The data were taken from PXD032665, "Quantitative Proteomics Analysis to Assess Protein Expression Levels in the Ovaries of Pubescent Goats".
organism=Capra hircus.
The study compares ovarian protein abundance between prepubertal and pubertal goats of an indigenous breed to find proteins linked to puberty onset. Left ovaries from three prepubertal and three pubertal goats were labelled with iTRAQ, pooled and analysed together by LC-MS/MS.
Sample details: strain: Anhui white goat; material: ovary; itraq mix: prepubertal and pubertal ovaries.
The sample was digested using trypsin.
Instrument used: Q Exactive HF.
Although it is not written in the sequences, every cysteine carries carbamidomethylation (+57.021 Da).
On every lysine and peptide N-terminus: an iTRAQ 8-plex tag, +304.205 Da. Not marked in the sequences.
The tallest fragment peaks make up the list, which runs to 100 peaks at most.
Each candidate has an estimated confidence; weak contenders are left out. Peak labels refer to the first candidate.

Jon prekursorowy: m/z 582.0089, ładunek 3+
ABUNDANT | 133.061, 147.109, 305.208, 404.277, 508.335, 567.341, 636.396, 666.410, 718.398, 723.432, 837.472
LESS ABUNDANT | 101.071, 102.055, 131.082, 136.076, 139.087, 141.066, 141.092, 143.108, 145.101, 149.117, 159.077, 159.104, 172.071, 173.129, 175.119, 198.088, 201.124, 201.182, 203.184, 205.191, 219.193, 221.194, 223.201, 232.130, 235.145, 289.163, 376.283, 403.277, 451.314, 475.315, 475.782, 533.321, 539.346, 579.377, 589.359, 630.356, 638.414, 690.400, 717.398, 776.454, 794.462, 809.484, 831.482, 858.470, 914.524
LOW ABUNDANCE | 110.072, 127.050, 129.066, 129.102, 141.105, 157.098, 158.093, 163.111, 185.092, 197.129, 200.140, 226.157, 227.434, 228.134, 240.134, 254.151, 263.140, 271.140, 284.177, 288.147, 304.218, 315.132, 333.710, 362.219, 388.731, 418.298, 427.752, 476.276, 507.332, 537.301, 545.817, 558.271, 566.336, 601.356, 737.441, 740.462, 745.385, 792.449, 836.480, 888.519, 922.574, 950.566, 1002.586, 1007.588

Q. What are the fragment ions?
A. 451.314: y1 +K | 226.157: y1(2+) | 508.335: y2 +G | 579.377: y3 +A | 636.396: y4 +G | 737.441: y5 +T | 794.462: y6 +G | 404.277: b1 +V | 567.341: b2 +Y | 666.410: b3 +V | 723.432: b4 +G | 837.472: b5 +N | 950.566: b6 +L | 1007.588: b7 +G | 776.454: y6-H2O | 388.731: y6-H2O(2+) | 376.283: a1 | 539.346: a2 | 638.414: a3 | 101.071: GA-CO internal | 129.066: GA internal | 129.102: VG-CO internal | 131.082: GT-CO internal | 141.066: GT-H2O internal | 157.098: VG internal | 159.077: GT internal | 172.071: GN internal | 200.140: NL-CO internal | 228.134: NL internal | 271.140: VGN internal | 136.076: immonium Y

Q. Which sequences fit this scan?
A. VYVGNLGTGAGK, probability 99%

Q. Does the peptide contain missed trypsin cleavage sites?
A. Missed sites: 0.

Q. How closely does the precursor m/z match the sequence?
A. The m/z calculates to 582.0120, so the error is -5.3 ppm.

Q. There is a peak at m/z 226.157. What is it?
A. m/z 226.157 = y1(2+); the last residue (K), charge 2+.